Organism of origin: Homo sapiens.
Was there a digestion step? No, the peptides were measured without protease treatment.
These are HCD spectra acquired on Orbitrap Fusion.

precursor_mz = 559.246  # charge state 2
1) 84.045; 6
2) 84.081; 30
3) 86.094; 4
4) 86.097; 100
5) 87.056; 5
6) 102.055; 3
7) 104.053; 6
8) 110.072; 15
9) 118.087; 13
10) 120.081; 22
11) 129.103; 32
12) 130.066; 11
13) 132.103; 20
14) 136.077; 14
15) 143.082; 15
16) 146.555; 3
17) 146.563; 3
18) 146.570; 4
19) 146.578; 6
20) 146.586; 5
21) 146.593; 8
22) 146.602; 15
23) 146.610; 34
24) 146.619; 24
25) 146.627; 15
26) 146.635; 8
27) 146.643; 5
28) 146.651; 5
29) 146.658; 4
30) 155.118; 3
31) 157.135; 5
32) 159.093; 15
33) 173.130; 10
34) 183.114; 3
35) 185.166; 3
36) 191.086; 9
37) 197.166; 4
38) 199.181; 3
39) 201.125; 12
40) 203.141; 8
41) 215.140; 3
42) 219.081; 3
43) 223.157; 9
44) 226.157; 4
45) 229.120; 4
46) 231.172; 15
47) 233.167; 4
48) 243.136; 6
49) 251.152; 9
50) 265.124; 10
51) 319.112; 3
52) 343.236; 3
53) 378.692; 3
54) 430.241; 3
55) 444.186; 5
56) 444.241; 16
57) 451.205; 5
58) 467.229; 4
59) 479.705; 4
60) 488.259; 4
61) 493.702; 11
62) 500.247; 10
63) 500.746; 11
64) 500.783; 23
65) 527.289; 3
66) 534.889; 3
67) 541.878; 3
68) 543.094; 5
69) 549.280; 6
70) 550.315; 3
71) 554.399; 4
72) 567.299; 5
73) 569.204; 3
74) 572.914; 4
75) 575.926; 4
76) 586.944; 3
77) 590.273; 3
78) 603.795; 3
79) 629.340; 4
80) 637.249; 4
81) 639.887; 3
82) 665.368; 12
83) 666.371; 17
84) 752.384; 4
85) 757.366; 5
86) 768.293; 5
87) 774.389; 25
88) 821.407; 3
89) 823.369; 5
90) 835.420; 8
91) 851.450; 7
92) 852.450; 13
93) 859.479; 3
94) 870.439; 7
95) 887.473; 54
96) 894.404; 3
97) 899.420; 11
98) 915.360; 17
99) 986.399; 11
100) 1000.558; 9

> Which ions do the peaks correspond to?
{"132.103": "y1+", "203.141": "y2+", "752.384": "y6+", "899.420": "y7+", "219.081": "b2+", "637.249": "b5+", "768.293": "b6+", "915.360": "b7+", "986.399": "b8+", "493.702": "b8++", "835.420": "y7-CH4SO+", "191.086": "a2+", "86.097": "L/I immonium", "104.053": "M immonium", "120.081": "F immonium"}

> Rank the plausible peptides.
SMM[Oxidation]DRMFAL
Conf.: almost certain, 99%
Likely also present: KIMDATNILV, 2+, precursor 559.32. Ions: y1+ 118.087, y2+ 231.172, b4+ 488.259, b7+ 774.389, b8+ 887.473, b9+ 1000.558